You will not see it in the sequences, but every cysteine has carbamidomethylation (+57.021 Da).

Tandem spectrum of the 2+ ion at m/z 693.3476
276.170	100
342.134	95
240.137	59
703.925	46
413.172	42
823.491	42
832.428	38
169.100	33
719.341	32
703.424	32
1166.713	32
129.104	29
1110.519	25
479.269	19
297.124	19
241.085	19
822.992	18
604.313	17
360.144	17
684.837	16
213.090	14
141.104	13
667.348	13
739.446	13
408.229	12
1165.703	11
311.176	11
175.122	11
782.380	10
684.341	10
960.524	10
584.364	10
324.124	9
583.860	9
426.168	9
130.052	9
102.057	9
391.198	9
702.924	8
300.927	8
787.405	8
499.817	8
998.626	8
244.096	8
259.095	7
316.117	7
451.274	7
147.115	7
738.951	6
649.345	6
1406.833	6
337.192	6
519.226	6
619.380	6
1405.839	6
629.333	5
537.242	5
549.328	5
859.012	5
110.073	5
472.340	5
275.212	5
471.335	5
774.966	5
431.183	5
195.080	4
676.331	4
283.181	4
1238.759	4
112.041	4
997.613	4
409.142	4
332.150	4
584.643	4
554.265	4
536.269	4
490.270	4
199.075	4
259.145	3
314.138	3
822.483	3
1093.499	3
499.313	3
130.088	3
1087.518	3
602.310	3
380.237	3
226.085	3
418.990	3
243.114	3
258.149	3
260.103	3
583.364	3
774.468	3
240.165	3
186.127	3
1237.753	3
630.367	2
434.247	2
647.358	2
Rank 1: [-17.0265]-QANEKLDNVDTR
Estimated probability: 99%
Modifications: cyclisation to pyroglutamate on the N-terminus
Molecular formula: C56H92N18O23
Mass error: +16.1 ppm
Bonds covered: 11 of 11
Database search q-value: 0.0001
Source protein: ORF6C domain-containing protein (CKN69_00810, A0A5F0N656)
Observed mass: 1384.681 Da
Annotation: 102.057 (imm(E)); 112.041 (b1); 175.122 (y1); 259.145 (y2-NH3); 276.170 (y2); 297.124 (b3); 391.198 (y3); 409.142 (b4-NH3); 426.168 (b4); 490.270 (y4); 537.242 (b5-NH3); 554.265 (b5); 602.310 (y10^2); 604.313 (y5); 649.345 (b6-H2O); 667.348 (b6); 684.341 (prec-H2O^2); 684.837 (prec-NH3^2); 719.341 (y6); 782.380 (b7); 832.428 (y7); 960.524 (y8); 1093.499 (b10-NH3); 1110.519 (b10)

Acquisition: The digesting enzyme was trypsin. How were the spectra acquired? On Q Exactive HF-X, using HCD.